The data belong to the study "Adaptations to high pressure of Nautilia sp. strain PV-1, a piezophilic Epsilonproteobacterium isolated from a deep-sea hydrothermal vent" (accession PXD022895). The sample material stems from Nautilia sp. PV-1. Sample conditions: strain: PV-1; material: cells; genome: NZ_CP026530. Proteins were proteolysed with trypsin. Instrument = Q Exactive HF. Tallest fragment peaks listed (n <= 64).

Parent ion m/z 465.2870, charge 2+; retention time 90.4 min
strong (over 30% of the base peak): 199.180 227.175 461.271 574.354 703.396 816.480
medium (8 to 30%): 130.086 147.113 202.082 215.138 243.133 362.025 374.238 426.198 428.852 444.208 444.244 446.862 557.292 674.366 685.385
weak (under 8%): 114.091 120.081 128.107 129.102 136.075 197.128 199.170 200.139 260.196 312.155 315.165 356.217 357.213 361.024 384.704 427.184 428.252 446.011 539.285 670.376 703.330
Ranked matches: {"ILEISNLK": 0.99}
Modifications: none; Theoretical neutral mass: 928.5593 Da; Precursor error: +0.1 ppm; Intensity explained: 81%; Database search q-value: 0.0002; Source protein: GspD (NAMH_0007, B9L741); Location: 322-329; Neutral mass: 928.559 Da; Order not shown by the fragments: none
Peak identities: 147.113 is y1; 260.196 is y2; 374.238 is y3; 461.271 is y4; 574.354 is y5; 703.396 is y6; 816.480 is y7; 227.175 is b2; 356.217 is b3; 670.376 is b6; 129.102 is y1-H2O; 130.086 is y1-NH3; 357.213 is y3-NH3; 444.244 is y4-NH3; 685.385 is y6-H2O; 199.180 is a2; 202.082 is internal SN; 215.138 is internal LE-CO; 243.133 is internal LE; 315.165 is internal ISN; 428.252 is internal ISNL; 444.208 is internal EISN